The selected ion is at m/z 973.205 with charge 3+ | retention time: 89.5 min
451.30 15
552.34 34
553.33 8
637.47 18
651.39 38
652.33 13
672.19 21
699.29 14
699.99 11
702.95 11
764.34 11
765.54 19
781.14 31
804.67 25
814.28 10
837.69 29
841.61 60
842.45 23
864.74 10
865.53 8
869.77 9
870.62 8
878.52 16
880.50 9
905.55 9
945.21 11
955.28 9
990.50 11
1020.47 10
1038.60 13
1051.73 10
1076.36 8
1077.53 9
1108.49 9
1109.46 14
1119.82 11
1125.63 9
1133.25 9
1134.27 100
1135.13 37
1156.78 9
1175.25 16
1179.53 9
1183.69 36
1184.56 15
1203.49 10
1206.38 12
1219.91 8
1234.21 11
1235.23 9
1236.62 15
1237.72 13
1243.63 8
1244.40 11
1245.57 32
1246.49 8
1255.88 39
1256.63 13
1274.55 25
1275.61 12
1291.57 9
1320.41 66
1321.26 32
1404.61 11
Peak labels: 451.30 -> y1; 552.34 -> y2; 651.39 -> y3; 764.34 -> y4; 878.52 -> y5; 1108.49 -> y7; 1179.53 -> y8; 1236.62 -> y9; 990.50 -> b6; 702.95 -> b10++; 841.61 -> b12++; 905.55 -> b14++; 1020.47 -> b16++; 1134.27 -> b18++; 1183.69 -> b19++; 1234.21 -> b20++; 1077.53 -> b7 or b17++; 553.33 -> y2 isotope; 652.33 -> y3 isotope; 1237.72 -> y9 isotope
Candidate: (+304.21)-NQMQIASTLLNYGAETNIVTK(+304.21), probability 99%
Modified residues: a TMTpro tag on the N-terminus and a TMTpro tag on K21 | Formula: C115[13C]14H215N29[15N]4O40S | Theoretical neutral mass: 2916.5876 Da | Explained intensity: 38% | Bonds covered: 10 of 20 | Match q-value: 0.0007 | Protein match: Ankyrin-2 (ANK2, Q01484) | Neutral mass: 2916.593 Da

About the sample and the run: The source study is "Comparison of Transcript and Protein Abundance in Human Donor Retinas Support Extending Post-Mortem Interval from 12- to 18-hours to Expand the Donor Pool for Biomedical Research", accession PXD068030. Species sampled: Homo sapiens. Conditions of this sample: material: retina (macular punch inferior to fovea); mixed in multiplex: post-mortem interval 12 h and 18 h, 7 donors; fraction: high pH fraction 31% acetonitrile. Proteolysis: trypsin. Instrument: Orbitrap Eclipse (fragmentation by CID). Fragment m/z values are accurate only to about 0.5.